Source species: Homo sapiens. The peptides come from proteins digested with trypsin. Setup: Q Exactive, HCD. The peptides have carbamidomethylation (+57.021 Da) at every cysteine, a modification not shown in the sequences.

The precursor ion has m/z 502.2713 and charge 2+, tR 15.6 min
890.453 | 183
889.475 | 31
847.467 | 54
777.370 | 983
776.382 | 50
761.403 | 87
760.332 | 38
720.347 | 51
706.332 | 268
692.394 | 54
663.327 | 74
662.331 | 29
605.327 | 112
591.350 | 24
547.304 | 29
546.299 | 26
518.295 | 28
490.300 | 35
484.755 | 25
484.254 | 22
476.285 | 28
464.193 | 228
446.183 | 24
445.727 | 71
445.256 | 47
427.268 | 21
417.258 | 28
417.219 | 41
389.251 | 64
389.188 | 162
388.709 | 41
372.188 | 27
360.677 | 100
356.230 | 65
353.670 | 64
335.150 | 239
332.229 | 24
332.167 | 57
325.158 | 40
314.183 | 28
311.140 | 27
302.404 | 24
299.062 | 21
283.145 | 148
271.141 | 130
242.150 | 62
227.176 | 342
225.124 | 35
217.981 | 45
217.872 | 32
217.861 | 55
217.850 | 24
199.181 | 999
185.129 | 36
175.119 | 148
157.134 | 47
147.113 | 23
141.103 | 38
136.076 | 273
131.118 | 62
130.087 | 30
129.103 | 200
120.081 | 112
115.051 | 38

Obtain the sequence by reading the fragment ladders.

For the precursor at m/z 502.2713 in charge state 2+, the neutral mass is 1002.528 Da.

Starting from water plus a proton (19.018), the y series reads from the C-terminus:
y1 175.119: +156.101 = R
y2 335.150: +160.031 = C(+57.02)
y3 464.193: +129.043 = E
y? 706.332: +242.139 = a gap (could be E + L/I, or K + N, in either order)
y? 777.370: +71.038 = A
y? 890.453: +113.083 = L/I
Remaining mass between the last y ion and MH+: 113.08 = L/I

Combined: LLA{242.139}ECR. These steps give only the mass of each gap. L = Leu or Ile.

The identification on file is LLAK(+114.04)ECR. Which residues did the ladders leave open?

- K(+114.04): calculated 242.138, observed 242.139
Calculated mass 1002.528 Da; observed 1002.528 Da.

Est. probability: 99%
Interpreted peaks: 157.134 int(LA-CO); 175.119 y1; 185.129 int(LA); 199.181 a2; 227.176 b2; 314.183 int(AK(+114.04)); 335.150 y2; 353.670 y4++; 372.188 int(K(+114.04)E); 389.188 y5++; 427.268 int(LAK(+114.04)); 445.727 y6++; 446.183 y3-H2O; 464.193 y3; 706.332 y4; 777.370 y5; 890.453 y6